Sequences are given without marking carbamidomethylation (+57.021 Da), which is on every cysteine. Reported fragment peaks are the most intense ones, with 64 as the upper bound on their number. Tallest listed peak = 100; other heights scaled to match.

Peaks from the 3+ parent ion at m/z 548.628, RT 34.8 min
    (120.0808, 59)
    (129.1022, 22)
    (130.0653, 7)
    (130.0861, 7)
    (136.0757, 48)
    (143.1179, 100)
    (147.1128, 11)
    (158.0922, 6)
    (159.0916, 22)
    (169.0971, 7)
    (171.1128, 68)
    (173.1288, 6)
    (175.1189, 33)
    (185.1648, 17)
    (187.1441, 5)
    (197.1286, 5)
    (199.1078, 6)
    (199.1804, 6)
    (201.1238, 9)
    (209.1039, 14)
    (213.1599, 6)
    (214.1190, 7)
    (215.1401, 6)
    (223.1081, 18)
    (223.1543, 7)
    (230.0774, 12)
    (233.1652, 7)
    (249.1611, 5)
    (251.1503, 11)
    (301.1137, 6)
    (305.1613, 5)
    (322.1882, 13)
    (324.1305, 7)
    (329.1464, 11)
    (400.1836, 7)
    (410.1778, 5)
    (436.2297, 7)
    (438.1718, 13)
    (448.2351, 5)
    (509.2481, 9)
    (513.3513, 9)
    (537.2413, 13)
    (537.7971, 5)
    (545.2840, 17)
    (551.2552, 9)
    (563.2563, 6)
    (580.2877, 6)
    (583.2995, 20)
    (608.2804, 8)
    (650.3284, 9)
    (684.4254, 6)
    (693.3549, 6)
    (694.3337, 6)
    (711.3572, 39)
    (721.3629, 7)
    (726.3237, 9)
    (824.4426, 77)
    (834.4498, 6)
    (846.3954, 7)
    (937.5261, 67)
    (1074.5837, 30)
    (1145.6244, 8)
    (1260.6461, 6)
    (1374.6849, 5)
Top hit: VAVNDAHLLQFNFR
Certainty: confident
PTMs: none
Formula: C75H114N22O20
Theoretical neutral mass: 1642.8580 Da
Share of listed intensity explained: 64%
Backbone bonds with an ion: 12 of 13
Observed mass: 1642.862 Da
Assigned peaks:
    (120.0808, 59) immonium F
    (129.1022, 22) ?
    (130.0653, 7) ?
    (130.0861, 7) ?
    (136.0757, 48) ?
    (143.1179, 100) a2
    (147.1128, 11) ?
    (158.0922, 6) y1-17
    (159.0916, 22) ?
    (169.0971, 7) ?
    (171.1128, 68) b2
    (173.1288, 6) ?
    (175.1189, 33) y1
    (185.1648, 17) ?
    (187.1441, 5) ?
    (197.1286, 5) ?
    (199.1078, 6) ?
    (199.1804, 6) ?
    (201.1238, 9) ?
    (209.1039, 14) AH internal
    (213.1599, 6) ?
    (214.1190, 7) VN internal
    (215.1401, 6) ?
    (223.1081, 18) ?
    (223.1543, 7) HL-28 internal
    (230.0774, 12) ND internal
    (233.1652, 7) ?
    (249.1611, 5) ?
    (251.1503, 11) HL internal
    (301.1137, 6) NDA internal
    (305.1613, 5) y2-17
    (322.1882, 13) y2
    (324.1305, 7) DAH internal
    (329.1464, 11) VND internal
    (400.1836, 7) AVND internal
    (410.1778, 5) ?
    (436.2297, 7) y3
    (438.1718, 13) NDAH internal
    (448.2351, 5) ?
    (509.2481, 9) ?
    (513.3513, 9) ?
    (537.2413, 13) ?
    (537.7971, 5) y8^2
    (545.2840, 17) ?
    (551.2552, 9) ?
    (563.2563, 6) ?
    (580.2877, 6) ?
    (583.2995, 20) y4
    (608.2804, 8) ?
    (650.3284, 9) ?
    (684.4254, 6) ?
    (693.3549, 6) ?
    (694.3337, 6) y5-17
    (711.3572, 39) y5
    (721.3629, 7) ?
    (726.3237, 9) ?
    (824.4426, 77) y6
    (834.4498, 6) ?
    (846.3954, 7) ?
    (937.5261, 67) y7
    (1074.5837, 30) y8
    (1145.6244, 8) y9
    (1260.6461, 6) y10
    (1374.6849, 5) y11

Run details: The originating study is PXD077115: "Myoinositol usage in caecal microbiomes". Derived from Gallus gallus. Recorded for this sample: material: enrichment culture cell pellet from caecal digesta; treatment: 13C-labelled myo-inositol, 1 mM; dose: 1 mM; time: 8 hour incubation; medium: anaerobic minimal medium, 39 °C. The proteins had been digested by trypsin. The mass spectrometer used was Q Exactive HF, with HCD as the fragmentation method.